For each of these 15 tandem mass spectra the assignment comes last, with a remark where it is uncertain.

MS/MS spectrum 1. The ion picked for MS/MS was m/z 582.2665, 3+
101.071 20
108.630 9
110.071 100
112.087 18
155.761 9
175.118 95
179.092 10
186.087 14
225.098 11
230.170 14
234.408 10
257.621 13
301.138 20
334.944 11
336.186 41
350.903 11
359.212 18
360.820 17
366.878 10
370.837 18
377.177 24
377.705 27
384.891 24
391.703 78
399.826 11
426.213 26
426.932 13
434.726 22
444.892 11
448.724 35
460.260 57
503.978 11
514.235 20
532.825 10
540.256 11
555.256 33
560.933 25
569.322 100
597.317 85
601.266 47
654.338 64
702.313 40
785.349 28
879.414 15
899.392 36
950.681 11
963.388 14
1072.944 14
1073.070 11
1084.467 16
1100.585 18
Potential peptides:
#1 (+229.16)-ETHGQNM(+15.99)TSHSDR - 0.99
Formula: C65[13C]4H110N23[15N]O27S | Organism: Nematostella vectensis | Observed mass: 1743.778 Da
Fragment ions: {"175.12": "y1", "377.18": "y3", "514.24": "y4", "257.62": "y4++", "601.27": "y5", "301.14": "y5++", "702.31": "y6", "963.39": "y8", "359.21": "b1", "460.26": "b2", "597.32": "b3", "654.34": "b4", "391.70": "b5++", "448.72": "b6++", "785.35": "y7-CH4SO", "899.39": "y8-CH4SO", "1084.47": "y10-CH4SO", "879.41": "b6-NH3", "569.32": "a3", "560.93": "prec-CH4SO+++", "186.09": "internal GQ", "225.10": "internal SH", "101.07": "Q immonium", "110.07": "H immonium", "112.09": "R-NH3 immonium", "230.17": "intact tag"}

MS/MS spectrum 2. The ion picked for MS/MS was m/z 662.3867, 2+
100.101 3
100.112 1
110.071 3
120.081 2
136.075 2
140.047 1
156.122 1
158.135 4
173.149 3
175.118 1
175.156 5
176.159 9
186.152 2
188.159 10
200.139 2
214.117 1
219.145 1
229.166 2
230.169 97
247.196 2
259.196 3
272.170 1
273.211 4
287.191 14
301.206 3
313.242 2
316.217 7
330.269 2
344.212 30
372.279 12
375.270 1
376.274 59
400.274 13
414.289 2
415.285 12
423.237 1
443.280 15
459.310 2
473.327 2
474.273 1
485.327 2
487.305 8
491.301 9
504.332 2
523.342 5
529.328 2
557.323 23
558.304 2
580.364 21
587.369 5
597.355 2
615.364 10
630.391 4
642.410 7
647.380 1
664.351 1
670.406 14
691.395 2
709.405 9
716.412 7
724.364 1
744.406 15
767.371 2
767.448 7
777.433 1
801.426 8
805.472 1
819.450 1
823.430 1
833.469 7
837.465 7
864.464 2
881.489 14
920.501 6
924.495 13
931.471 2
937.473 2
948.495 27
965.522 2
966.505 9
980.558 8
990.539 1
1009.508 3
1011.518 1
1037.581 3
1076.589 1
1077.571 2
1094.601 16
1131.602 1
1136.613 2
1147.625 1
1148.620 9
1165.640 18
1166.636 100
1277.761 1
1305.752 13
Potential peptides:
#1 (+229.16)-NVNIYDK(+229.16) - 0.85
Formula: C54[13C]8H100N12[15N]2O17 | Organism: Nematostella vectensis | Observed mass: 1322.759 Da
Fragment ions: {"376.27": "y1", "491.30": "y2", "767.45": "y4", "881.49": "y5", "980.56": "y6", "344.21": "b1", "443.28": "b2", "557.32": "b3", "670.41": "b4", "833.47": "b5", "948.50": "b6", "474.27": "y2-NH3", "864.46": "y5-NH3", "931.47": "b6-NH3", "316.22": "a1", "415.29": "a2", "529.33": "a3", "642.41": "a4", "805.47": "a5", "920.50": "a6", "136.08": "Y immonium", "230.17": "intact tag"}

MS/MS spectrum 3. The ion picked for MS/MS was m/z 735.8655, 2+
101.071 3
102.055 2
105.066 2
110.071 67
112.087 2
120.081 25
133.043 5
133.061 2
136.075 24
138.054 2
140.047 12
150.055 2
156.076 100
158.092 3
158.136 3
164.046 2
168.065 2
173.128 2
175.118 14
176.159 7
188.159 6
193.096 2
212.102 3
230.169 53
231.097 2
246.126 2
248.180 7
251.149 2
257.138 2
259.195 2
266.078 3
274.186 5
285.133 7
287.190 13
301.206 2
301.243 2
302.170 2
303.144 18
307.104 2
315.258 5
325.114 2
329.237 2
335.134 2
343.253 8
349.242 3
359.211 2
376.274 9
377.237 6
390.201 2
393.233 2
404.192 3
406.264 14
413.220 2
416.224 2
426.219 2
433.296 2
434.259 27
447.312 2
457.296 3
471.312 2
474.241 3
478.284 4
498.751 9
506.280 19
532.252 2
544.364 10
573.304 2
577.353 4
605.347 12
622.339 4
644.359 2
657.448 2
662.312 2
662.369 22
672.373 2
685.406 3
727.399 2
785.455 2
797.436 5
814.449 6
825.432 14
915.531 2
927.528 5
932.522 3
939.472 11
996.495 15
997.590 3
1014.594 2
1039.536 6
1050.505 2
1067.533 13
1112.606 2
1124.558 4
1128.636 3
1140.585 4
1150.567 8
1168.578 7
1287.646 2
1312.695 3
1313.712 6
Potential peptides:
#1 (+229.16)-FEVGYNGATFH - 0.99
Formula: C66[13C]4H96N15[15N]O19 | Organism: Nematostella vectensis | Observed mass: 1469.716 Da
Fragment ions: {"156.08": "y1", "303.14": "y2", "404.19": "y3", "532.25": "y5", "377.24": "b1", "506.28": "b2", "605.35": "b3", "662.37": "b4", "825.43": "b5", "939.47": "b6", "996.50": "b7", "1067.53": "b8", "1168.58": "b9", "285.13": "y2-H2O", "644.36": "b4-H2O", "1050.51": "b8-NH3", "1150.57": "b9-H2O", "349.24": "a1", "478.28": "a2", "577.35": "a3", "797.44": "a5", "1039.54": "a8", "1140.59": "a9", "335.13": "internal GYN", "102.06": "E immonium", "110.07": "H immonium", "120.08": "F immonium", "136.08": "Y immonium", "230.17": "intact tag"}

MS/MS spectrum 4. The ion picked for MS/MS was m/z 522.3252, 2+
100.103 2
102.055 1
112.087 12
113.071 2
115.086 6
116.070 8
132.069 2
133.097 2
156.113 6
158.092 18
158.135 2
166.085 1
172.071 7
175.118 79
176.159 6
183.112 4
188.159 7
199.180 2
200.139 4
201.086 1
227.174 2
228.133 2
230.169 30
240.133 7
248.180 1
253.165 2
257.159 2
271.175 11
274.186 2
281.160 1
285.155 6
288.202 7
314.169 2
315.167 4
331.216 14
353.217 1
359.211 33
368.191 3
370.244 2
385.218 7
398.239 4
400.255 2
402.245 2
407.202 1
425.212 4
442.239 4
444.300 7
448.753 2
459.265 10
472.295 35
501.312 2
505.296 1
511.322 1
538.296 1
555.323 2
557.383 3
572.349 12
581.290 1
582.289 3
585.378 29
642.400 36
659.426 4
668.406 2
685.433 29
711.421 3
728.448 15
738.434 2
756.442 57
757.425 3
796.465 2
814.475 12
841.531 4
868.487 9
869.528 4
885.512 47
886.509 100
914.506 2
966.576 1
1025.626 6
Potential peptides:
#1 (+229.16)-ELLGNIR - 0.95
Formula: C43[13C]4H83N12[15N]O13 | Observed mass: 1042.636 Da
Fragment ions: {"175.12": "y1", "288.20": "y2", "402.25": "y3", "459.27": "y4", "572.35": "y5", "685.43": "y6", "359.21": "b1", "472.30": "b2", "585.38": "b3", "642.40": "b4", "756.44": "b5", "869.53": "b6", "158.09": "y1-NH3", "271.18": "y2-NH3", "385.22": "y3-NH3", "442.24": "y4-NH3", "555.32": "y5-NH3", "668.41": "y6-NH3", "738.43": "b5-H2O", "331.22": "a1", "444.30": "a2", "557.38": "a3", "728.45": "a5", "841.53": "a6", "172.07": "internal GN", "199.18": "internal LL-CO", "200.14": "internal NI-CO", "227.17": "internal LL", "228.13": "internal NI", "285.16": "internal LGN", "398.24": "internal LLGN", "102.06": "E immonium", "112.09": "R-NH3 immonium", "230.17": "intact tag"}

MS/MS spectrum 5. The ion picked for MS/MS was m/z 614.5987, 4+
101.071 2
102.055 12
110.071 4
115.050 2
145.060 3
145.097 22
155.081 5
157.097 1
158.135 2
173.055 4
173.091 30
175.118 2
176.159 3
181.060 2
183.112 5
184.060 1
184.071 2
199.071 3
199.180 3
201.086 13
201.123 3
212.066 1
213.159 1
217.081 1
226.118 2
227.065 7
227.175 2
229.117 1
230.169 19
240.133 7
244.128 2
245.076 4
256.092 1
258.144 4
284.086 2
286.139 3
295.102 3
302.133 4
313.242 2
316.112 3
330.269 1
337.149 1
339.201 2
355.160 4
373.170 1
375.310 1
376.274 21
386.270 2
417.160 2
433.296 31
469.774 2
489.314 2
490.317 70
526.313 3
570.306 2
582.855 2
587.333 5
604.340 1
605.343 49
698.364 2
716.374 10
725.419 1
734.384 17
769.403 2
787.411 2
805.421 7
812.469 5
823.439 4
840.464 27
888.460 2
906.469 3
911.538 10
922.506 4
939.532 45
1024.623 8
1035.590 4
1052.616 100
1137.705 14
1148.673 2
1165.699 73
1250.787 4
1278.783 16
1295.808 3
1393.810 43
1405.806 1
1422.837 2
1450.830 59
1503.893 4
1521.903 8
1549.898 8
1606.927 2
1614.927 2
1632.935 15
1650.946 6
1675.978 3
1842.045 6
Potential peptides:
#1 (+229.16)-RGPYHVLIIDGVTAEDGGK(+229.16) - 0.99
Formula: C104[13C]8H181N27[15N]2O32 | Organism: Nematostella vectensis | Observed mass: 2454.366 Da
Fragment ions: {"376.27": "y1", "433.30": "y2", "490.32": "y3", "605.34": "y4", "734.38": "y5", "805.42": "y6", "906.47": "y7", "386.27": "b1", "840.46": "b5", "939.53": "b6", "1052.62": "b7", "1165.70": "b8", "1278.78": "b9", "1393.81": "b10", "1450.83": "b11", "1549.90": "b12", "1650.95": "b13", "587.33": "y4-H2O", "716.37": "y5-H2O", "787.41": "y6-H2O", "888.46": "y7-H2O", "823.44": "b5-NH3", "922.51": "b6-NH3", "1035.59": "b7-NH3", "1148.67": "b8-NH3", "1632.94": "b13-H2O", "812.47": "a5", "911.54": "a6", "1024.62": "a7", "1137.71": "a8", "1250.79": "a9", "1422.84": "a11", "1521.90": "a12", "115.05": "internal GG", "145.06": "internal DG-CO", "145.10": "internal TA-CO", "155.08": "internal GP", "157.10": "internal GV", "173.06": "internal DG", "173.09": "internal TA", "183.11": "internal VT-H2O", "199.18": "internal LI-CO", "201.09": "internal AE", "201.12": "internal VT", "213.16": "internal VL", "217.08": "internal ED-CO", "227.07": "internal ED-H2O", "227.18": "internal LI", "229.12": "internal ID", "240.13": "internal GVT-H2O", "245.08": "internal ED", "258.14": "internal GVT", "286.14": "internal IDG", "302.13": "internal TAE", "316.11": "internal AED", "373.17": "internal DGVT", "417.16": "internal TAED", "102.06": "E immonium", "110.07": "H immonium", "230.17": "intact tag"}

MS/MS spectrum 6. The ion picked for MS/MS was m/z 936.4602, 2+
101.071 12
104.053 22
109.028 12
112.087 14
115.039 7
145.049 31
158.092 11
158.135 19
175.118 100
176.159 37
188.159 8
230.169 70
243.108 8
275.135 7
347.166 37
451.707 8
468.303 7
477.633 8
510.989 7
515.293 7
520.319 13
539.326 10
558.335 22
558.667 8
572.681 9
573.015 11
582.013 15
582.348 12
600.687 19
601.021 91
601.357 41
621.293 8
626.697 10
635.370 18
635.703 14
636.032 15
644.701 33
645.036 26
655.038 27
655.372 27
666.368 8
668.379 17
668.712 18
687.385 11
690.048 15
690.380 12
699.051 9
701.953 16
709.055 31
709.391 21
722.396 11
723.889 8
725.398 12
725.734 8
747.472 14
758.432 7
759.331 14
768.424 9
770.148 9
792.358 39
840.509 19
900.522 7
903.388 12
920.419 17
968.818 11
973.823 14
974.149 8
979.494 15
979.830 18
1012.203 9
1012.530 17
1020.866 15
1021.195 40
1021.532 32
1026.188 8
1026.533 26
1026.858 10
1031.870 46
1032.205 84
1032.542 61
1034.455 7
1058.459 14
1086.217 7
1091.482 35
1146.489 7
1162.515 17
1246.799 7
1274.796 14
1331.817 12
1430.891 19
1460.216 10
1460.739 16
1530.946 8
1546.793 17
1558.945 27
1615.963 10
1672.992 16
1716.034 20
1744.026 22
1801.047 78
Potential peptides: no peptide assigned
Observed mass: 1870.906 Da

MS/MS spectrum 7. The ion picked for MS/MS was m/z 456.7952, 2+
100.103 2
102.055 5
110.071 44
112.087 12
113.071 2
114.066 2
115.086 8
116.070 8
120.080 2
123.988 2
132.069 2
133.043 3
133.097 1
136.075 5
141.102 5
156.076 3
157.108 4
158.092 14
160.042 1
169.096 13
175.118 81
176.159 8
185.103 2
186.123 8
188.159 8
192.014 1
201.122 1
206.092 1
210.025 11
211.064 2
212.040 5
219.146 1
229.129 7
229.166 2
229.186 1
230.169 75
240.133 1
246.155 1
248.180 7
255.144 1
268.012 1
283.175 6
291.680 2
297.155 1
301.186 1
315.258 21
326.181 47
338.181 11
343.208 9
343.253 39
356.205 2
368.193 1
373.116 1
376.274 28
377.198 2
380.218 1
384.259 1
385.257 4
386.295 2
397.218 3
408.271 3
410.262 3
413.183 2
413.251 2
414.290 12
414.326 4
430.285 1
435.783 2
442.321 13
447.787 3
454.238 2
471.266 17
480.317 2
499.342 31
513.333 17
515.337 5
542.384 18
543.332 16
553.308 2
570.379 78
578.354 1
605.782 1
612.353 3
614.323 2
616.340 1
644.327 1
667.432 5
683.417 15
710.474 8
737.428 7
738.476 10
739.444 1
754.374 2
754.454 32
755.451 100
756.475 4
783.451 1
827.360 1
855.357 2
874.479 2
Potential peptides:
#1 (+229.16)-LVGAPAR - 0.80
Observed mass: 911.576 Da
Fragment ions: {"175.12": "y1", "246.16": "y2", "343.21": "y3", "471.27": "y5", "343.25": "b1", "442.32": "b2", "499.34": "b3", "570.38": "b4", "667.43": "b5", "157.11": "y1-H2O", "158.09": "y1-NH3", "229.13": "y2-NH3", "326.18": "y3-NH3", "397.22": "y4-NH3", "454.24": "y5-NH3", "553.31": "y6-NH3", "315.26": "a1", "414.33": "a2", "542.38": "a4", "447.79": "prec-H2O++", "240.13": "internal APA", "297.16": "internal GAPA", "112.09": "R-NH3 immonium", "230.17": "intact tag"}

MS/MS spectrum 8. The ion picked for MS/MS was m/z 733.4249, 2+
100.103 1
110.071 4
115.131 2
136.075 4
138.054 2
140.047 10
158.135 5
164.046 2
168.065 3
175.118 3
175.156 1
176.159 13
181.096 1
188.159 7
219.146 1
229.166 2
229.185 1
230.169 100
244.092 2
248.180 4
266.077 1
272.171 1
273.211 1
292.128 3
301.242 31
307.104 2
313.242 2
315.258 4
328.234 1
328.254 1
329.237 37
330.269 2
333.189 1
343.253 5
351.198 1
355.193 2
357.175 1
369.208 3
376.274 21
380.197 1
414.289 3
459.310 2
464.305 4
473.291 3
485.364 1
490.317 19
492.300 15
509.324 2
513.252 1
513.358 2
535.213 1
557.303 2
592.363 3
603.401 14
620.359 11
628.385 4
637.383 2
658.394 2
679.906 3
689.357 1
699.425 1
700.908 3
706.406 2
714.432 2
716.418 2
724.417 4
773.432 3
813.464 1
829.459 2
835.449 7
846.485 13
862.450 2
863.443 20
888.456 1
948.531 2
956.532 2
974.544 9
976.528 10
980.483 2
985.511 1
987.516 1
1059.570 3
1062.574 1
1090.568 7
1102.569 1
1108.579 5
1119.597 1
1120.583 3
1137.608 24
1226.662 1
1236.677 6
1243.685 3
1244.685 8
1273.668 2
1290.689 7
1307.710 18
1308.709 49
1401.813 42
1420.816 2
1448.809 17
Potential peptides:
#1 (+229.16)-VYQNEINK(+229.16) - 0.80
Observed mass: 1464.835 Da
Fragment ions: {"376.27": "y1", "490.32": "y2", "603.40": "y3", "846.49": "y5", "974.54": "y6", "1137.61": "y7", "329.24": "b1", "492.30": "b2", "620.36": "b3", "863.44": "b5", "976.53": "b6", "1090.57": "b7", "473.29": "y2-NH3", "714.43": "y4-H2O", "829.46": "y5-NH3", "956.53": "y6-H2O", "1119.60": "y7-H2O", "1120.58": "y7-NH3", "301.24": "a1", "464.31": "a2", "592.36": "a3", "835.45": "a5", "948.53": "a6", "1062.57": "a7", "724.42": "prec-H2O++", "357.18": "internal NEI", "535.21": "internal YQNE", "136.08": "Y immonium", "230.17": "intact tag"}

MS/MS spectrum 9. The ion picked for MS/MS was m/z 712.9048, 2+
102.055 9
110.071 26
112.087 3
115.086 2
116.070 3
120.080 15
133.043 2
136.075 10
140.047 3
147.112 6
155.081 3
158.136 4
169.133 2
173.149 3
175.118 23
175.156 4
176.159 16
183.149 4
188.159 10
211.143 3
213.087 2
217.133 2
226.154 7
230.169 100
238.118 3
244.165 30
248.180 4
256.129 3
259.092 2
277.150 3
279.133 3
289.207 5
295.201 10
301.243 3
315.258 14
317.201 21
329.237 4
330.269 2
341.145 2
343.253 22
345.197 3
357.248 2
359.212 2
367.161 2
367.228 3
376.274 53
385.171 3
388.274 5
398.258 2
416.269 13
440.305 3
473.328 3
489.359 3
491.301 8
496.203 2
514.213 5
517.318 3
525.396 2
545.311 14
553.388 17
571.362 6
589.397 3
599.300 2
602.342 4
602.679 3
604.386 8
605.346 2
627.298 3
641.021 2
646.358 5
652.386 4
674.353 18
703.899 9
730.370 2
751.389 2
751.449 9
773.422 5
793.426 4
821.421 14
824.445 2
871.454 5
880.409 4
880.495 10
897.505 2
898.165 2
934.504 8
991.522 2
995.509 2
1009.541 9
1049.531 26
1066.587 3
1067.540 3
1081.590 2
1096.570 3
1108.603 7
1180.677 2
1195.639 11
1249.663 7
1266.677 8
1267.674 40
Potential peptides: no confident match
Observed mass: 1423.795 Da

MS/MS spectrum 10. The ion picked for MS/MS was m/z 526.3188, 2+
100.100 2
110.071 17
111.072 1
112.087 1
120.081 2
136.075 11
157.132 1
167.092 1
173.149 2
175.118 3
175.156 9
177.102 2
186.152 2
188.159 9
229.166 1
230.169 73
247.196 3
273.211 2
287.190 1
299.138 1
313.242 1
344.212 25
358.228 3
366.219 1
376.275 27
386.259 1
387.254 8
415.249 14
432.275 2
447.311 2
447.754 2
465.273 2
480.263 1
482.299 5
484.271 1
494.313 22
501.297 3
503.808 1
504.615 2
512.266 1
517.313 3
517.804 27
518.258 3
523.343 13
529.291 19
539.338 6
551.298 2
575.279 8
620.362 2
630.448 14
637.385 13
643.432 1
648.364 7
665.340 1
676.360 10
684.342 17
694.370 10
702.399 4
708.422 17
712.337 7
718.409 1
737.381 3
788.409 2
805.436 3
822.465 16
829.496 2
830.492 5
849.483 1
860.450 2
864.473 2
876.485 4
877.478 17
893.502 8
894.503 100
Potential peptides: unidentified
Observed mass: 1050.623 Da

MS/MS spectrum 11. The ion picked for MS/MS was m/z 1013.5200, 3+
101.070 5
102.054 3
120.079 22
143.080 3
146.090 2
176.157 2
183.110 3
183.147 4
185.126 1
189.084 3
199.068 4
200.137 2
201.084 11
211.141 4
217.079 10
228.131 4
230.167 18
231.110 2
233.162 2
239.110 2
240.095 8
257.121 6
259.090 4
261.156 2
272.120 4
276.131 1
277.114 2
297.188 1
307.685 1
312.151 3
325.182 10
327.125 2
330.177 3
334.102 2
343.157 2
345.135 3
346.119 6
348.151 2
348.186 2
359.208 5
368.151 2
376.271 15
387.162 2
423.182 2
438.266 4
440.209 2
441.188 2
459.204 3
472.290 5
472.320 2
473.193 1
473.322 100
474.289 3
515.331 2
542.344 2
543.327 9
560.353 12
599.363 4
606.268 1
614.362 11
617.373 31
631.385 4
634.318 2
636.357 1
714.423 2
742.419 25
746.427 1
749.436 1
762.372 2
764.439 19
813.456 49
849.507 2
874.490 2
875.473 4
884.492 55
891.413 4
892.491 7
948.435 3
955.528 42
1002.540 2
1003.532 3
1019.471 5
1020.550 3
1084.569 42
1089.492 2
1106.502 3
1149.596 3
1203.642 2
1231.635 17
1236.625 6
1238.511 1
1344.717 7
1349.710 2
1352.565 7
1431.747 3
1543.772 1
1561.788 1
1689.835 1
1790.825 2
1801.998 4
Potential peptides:
#1 (+229.16)-ELAAQAAAEFLSEELSEQQFGSPK(+229.16) - 0.90
Formula: C129[13C]8H214N30[15N]2O45 | Organism: Nematostella vectensis | Observed mass: 3037.538 Da
Fragment ions: {"376.27": "y1", "473.32": "y2", "560.35": "y3", "617.37": "y4", "764.44": "y5", "892.49": "y6", "1020.55": "y7", "1149.60": "y8", "1236.63": "y9", "1349.71": "y10", "359.21": "b1", "472.29": "b2", "543.33": "b3", "614.36": "b4", "742.42": "b5", "813.46": "b6", "884.49": "b7", "955.53": "b8", "1084.57": "b9", "1231.64": "b10", "1344.72": "b11", "1431.75": "b12", "1689.84": "b14", "542.34": "y3-H2O", "599.36": "y4-H2O", "746.43": "y5-H2O", "874.49": "y6-H2O", "875.47": "y6-NH3", "1002.54": "y7-H2O", "1003.53": "y7-NH3", "1543.77": "b13-NH3", "515.33": "a3", "714.42": "a5", "1203.64": "a10", "143.08": "internal AA", "185.13": "internal LA", "189.08": "internal SE-CO", "199.07": "internal SE-H2O", "201.08": "internal AE", "217.08": "internal SE", "233.16": "internal FL-CO", "257.12": "internal QQ", "259.09": "internal EE", "261.16": "internal FL", "272.12": "internal AAE", "276.13": "internal QF", "277.11": "internal EF", "327.13": "internal SEQ-H2O", "330.18": "internal FLS-H2O", "343.16": "internal AAAE", "345.14": "internal SEQ", "346.12": "internal SEE", "348.15": "internal AEF", "348.19": "internal FLS", "459.20": "internal LSEE", "473.19": "internal SEQQ", "101.07": "Q immonium", "102.05": "E immonium", "120.08": "F immonium", "230.17": "intact tag"}

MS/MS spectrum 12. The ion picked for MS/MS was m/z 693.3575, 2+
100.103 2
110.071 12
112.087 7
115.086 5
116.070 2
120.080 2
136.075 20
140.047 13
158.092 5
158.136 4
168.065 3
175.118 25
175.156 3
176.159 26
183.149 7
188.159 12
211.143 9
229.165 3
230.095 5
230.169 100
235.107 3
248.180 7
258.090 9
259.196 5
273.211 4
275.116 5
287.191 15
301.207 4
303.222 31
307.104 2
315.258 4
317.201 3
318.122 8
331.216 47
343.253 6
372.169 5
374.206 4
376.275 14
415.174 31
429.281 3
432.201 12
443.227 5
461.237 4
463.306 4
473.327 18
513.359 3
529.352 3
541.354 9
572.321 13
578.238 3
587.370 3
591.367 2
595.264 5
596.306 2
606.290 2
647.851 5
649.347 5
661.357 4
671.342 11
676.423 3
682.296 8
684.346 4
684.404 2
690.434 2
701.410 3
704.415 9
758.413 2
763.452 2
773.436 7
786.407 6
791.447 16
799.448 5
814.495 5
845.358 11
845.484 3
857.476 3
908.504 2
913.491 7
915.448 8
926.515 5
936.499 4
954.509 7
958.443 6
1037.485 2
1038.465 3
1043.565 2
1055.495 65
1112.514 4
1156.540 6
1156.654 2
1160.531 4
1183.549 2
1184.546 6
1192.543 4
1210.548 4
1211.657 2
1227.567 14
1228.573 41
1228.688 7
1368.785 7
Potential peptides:
#1 (+229.16)-TPLYSYPC(+57.02)R - 0.99
Formula: C60[13C]4H97N14[15N]O17S | Observed mass: 1384.700 Da
Fragment ions: {"175.12": "y1", "432.20": "y3", "595.26": "y4", "682.30": "y5", "845.36": "y6", "958.44": "y7", "1055.50": "y8", "331.22": "b1", "541.35": "b3", "704.42": "b4", "791.45": "b5", "954.51": "b6", "158.09": "y1-NH3", "318.12": "y2-NH3", "415.17": "y3-NH3", "578.24": "y4-NH3", "1037.49": "y8-H2O", "1038.47": "y8-NH3", "773.44": "b5-H2O", "936.50": "b6-H2O", "303.22": "a1", "513.36": "a3", "676.42": "a4", "763.45": "a5", "926.52": "a6", "684.35": "prec-H2O++", "374.21": "internal PLY", "461.24": "internal PLYS", "112.09": "R-NH3 immonium", "136.08": "Y immonium", "230.17": "intact tag"}

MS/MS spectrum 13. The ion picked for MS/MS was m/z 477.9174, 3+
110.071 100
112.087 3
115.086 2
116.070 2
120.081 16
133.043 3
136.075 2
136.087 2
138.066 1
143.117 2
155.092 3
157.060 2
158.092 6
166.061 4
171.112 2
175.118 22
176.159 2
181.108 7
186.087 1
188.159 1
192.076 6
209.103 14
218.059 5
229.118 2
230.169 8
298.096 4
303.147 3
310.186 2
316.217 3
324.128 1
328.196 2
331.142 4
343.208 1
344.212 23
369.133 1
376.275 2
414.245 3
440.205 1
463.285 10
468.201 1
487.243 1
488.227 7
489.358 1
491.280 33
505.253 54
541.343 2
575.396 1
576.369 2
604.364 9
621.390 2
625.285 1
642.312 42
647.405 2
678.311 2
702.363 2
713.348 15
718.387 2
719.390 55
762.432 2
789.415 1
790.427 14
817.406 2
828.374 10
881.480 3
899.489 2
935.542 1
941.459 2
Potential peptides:
#1 (+229.16)-NFLDAHC(+57.02)GIR - 0.98
Formula: C59[13C]4H99N18[15N]O17S | Organism: Nematostella vectensis | Observed mass: 1430.730 Da
Fragment ions: {"175.12": "y1", "505.25": "y4", "642.31": "y5", "713.35": "y6", "828.37": "y7", "941.46": "y8", "344.21": "b1", "491.28": "b2", "604.36": "b3", "719.39": "b4", "790.43": "b5", "158.09": "y1-NH3", "328.20": "y3-NH3", "487.24": "y4-H2O", "488.23": "y4-NH3", "625.29": "y5-NH3", "702.36": "b4-NH3", "316.22": "a1", "463.29": "a2", "576.37": "a3", "762.43": "a5", "143.12": "internal GI-CO", "171.11": "internal GI", "181.11": "internal AH-CO", "209.10": "internal AH", "218.06": "internal C(+57.02)G", "229.12": "internal LD", "298.10": "internal HC(+57.02)", "324.13": "internal DAH", "331.14": "internal C(+57.02)GI", "369.13": "internal AHC(+57.02)", "468.20": "internal HC(+57.02)GI", "110.07": "H immonium", "112.09": "R-NH3 immonium", "120.08": "F immonium", "133.04": "C(cam) immonium", "230.17": "intact tag"}

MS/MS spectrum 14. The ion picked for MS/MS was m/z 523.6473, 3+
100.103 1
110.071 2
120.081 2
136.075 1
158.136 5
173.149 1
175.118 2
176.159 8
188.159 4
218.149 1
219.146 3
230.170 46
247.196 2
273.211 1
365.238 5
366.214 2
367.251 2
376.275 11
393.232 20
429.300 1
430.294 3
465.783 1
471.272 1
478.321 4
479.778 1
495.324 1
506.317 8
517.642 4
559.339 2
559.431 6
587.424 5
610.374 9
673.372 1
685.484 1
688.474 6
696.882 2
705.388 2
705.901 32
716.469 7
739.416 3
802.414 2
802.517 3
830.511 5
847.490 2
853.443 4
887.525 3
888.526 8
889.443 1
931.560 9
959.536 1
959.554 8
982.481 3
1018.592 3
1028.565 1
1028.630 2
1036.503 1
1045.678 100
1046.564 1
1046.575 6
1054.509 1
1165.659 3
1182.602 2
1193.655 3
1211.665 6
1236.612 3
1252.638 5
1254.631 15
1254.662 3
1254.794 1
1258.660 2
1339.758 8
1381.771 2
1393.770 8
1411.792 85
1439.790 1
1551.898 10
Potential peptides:
#1 (+229.16)-K(+229.16)ENESFK(+229.16) - 0.90
Formula: C62[13C]12H120N13[15N]3O20 | Organism: Nematostella vectensis | Observed mass: 1567.920 Da
Fragment ions: {"376.28": "y1", "610.37": "y3", "739.42": "y4", "587.42": "b1", "716.47": "b2", "830.51": "b3", "959.55": "b4", "1193.66": "b6", "506.32": "y2-NH3", "471.27": "b4-H2O++", "1028.57": "b5-H2O", "559.43": "a1", "688.47": "a2", "802.52": "a3", "931.56": "a4", "1165.66": "a6", "517.64": "prec-H2O+++", "120.08": "F immonium", "230.17": "intact tag"}

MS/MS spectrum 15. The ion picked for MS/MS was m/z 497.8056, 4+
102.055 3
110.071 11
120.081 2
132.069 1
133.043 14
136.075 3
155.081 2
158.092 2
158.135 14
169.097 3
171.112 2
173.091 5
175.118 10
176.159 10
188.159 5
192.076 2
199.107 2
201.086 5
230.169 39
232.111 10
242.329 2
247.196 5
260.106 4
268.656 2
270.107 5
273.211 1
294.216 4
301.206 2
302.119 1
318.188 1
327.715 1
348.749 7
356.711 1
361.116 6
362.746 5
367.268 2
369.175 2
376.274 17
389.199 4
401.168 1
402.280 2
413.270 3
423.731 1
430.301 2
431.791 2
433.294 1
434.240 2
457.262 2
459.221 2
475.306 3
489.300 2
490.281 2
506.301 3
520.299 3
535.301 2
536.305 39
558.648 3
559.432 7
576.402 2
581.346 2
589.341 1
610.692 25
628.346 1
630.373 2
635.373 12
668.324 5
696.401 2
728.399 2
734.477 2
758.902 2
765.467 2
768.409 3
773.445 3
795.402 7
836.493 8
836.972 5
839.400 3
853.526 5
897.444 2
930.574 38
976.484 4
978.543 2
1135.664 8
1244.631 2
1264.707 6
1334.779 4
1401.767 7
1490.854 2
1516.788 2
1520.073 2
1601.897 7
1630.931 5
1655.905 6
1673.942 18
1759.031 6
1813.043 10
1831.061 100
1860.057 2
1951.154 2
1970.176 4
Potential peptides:
#1 (+229.16)-K(+229.16)HEGESEK(+229.16)K(+229.16) - 0.90
Formula: C76[13C]16H154N18[15N]4O25 | Organism: Nematostella vectensis | Observed mass: 1987.193 Da
Fragment ions: {"376.27": "y1", "367.27": "y2++", "431.79": "y3++", "475.31": "y4++", "1135.66": "y6", "1264.71": "y7", "1401.77": "y8", "294.22": "b1++", "362.75": "b2++", "853.53": "b3", "520.30": "b5++", "836.49": "b3-NH3", "559.43": "a1", "102.06": "E immonium", "110.07": "H immonium", "230.17": "intact tag"}

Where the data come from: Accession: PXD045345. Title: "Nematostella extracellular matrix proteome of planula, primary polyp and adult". The biological source of the sample is Nematostella vectensis. Proteins were proteolysed with trypsin. Mass spectrometer: Q Exactive.